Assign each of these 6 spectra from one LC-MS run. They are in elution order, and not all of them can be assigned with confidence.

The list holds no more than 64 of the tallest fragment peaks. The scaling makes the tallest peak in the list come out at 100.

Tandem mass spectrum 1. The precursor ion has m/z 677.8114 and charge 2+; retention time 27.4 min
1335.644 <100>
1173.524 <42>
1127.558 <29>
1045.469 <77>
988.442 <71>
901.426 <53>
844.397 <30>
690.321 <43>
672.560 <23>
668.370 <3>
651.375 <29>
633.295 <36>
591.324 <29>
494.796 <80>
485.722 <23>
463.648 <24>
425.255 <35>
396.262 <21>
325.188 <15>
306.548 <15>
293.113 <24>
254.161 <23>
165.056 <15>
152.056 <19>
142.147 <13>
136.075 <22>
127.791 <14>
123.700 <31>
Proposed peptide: RPYTDGPGGSGQY
Certainty: 0.99
Mods: none
Error: +9.8 ppm
Explained intensity: 47%
Bonds covered: 8 of 12
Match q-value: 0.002
Fragment annotation: 136.075 immonium Y, 254.161 b2, 293.113 y2-NH3, 485.722 b10-H2O++, 633.295 b5, 690.321 b6, 844.397 b8, 901.426 b9, 988.442 b10, 1045.469 b11, 1173.524 b12

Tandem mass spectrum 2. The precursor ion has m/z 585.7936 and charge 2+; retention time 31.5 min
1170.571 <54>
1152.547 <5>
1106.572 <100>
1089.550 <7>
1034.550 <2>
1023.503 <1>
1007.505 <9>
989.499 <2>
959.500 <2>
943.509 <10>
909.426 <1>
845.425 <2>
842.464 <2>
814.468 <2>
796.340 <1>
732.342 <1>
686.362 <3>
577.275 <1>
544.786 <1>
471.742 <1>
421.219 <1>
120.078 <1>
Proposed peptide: FPLGRDRM[+15.9949]Y
Certainty: 0.90
Mods: oxidation on M8
Error: +6.4 ppm
Explained intensity: 33%
Bonds covered: 4 of 8
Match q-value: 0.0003
Source protein: Bromodomain adjacent to zinc finger domain protein 1A (BAZ1A, Q9NRL2)
Fragment annotation: 421.219 y3-CH4SO, 577.275 p-NH3++, 686.362 b6, 796.340 y6-NH3, 814.468 a7, 842.464 b7, 909.426 y7-NH3, 959.500 y8-CH4SO, 989.499 b8, 1023.503 y8, 1170.571 p

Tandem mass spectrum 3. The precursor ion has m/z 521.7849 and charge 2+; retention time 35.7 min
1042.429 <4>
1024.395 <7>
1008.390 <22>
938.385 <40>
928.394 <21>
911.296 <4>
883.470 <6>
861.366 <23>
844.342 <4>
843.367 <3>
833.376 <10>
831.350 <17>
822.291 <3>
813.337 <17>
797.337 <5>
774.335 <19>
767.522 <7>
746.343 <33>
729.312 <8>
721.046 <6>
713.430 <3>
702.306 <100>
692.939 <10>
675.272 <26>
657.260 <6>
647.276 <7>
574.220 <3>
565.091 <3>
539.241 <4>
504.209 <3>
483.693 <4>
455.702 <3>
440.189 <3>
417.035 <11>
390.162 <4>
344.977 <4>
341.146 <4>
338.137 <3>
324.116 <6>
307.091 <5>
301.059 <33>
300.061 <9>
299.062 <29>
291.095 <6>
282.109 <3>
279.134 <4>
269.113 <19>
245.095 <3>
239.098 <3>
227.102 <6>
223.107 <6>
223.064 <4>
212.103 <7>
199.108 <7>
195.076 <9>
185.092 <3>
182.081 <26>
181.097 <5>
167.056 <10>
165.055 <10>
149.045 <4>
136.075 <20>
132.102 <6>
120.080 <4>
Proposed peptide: M[+15.9949]PAAGPKELL
Certainty: 0.60
Could also be: anything else 0.40
Fragment annotation: 132.102 y1, 181.097 b2-CH4SO, 245.095 b2

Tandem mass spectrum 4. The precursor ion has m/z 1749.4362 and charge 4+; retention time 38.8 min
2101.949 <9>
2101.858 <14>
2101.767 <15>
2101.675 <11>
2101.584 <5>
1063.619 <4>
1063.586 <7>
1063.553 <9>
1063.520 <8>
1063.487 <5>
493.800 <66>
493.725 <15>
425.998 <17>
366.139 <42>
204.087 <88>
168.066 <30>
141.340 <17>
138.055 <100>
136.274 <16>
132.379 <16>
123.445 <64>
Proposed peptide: not identified

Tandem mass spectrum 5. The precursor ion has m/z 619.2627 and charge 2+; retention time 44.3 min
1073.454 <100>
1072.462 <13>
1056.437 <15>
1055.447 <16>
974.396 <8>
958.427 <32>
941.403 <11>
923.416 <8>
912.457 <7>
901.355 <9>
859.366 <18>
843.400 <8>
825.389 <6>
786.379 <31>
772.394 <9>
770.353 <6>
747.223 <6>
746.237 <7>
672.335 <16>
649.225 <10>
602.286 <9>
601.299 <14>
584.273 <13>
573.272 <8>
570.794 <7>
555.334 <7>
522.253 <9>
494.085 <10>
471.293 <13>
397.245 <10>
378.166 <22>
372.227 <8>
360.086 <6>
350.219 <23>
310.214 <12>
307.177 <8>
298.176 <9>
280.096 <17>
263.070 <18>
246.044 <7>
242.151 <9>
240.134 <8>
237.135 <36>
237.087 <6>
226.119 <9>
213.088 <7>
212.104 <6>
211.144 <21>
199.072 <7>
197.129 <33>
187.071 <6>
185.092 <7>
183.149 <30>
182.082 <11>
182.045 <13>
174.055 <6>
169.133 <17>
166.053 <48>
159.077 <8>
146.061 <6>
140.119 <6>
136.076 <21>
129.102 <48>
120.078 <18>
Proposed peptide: unidentified

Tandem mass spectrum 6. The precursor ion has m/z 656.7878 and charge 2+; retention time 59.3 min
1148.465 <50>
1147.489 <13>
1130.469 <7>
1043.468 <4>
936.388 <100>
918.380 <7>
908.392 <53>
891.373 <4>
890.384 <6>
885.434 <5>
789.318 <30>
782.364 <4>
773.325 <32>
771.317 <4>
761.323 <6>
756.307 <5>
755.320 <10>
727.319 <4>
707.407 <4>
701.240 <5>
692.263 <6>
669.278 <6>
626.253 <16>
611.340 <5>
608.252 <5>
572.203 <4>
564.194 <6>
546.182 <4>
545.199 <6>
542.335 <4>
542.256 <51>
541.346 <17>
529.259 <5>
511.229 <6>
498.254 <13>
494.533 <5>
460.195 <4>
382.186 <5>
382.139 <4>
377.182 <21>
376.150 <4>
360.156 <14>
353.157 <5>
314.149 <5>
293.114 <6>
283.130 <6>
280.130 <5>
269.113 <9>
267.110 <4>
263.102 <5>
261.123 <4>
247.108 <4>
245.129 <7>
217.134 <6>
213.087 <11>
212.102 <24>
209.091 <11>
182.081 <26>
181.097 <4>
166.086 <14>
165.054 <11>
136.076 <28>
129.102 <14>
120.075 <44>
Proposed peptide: FPFHEDYPNF
Certainty: 0.98
Mods: none
Error: +3.8 ppm
Explained intensity: 55%
Bonds covered: 6 of 9
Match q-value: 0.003
Source protein: Dimethylaniline monooxygenase [N-oxide-forming] 4 (FMO4, P31512)
Fragment annotation: 136.076 immonium Y, 166.086 y1, 217.134 a2, 245.129 b2, 263.102 y2-NH3, 280.130 y2, 360.156 y3-NH3, 376.150 int. DYP, 377.182 y3, 382.139 int. HED, 382.186 int. PFH, 511.229 int. PFHE, 529.259 b4, 545.199 int. HEDY, 626.253 int. PFHED, 755.320 b6-H2O, 773.325 b6, 789.318 int. PFHEDY, 908.392 a7, 918.380 b7-H2O, 936.388 b7, 1130.469 b9-NH3, 1147.489 b9, 1148.465 y9-NH3

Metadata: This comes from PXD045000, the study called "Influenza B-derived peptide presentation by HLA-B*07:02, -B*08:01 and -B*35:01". The sample was sourced from Homo sapiens. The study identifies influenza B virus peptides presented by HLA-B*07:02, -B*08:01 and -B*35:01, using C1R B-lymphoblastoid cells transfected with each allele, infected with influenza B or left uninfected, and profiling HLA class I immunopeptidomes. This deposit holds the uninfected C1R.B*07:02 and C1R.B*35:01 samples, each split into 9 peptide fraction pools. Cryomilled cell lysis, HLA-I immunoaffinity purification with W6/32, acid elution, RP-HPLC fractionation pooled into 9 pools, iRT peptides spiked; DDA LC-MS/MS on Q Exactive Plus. Sample details: strain: C1R.B*35:01; material: B-lymphoblastoid cells; genotype: transfected with HLA-B*35:01; treatment: uninfected; extract: HLA class I peptides immunopurified with W6/32 antibody; fraction: pool 8. The peptides went into the measurement without being digested by a protease.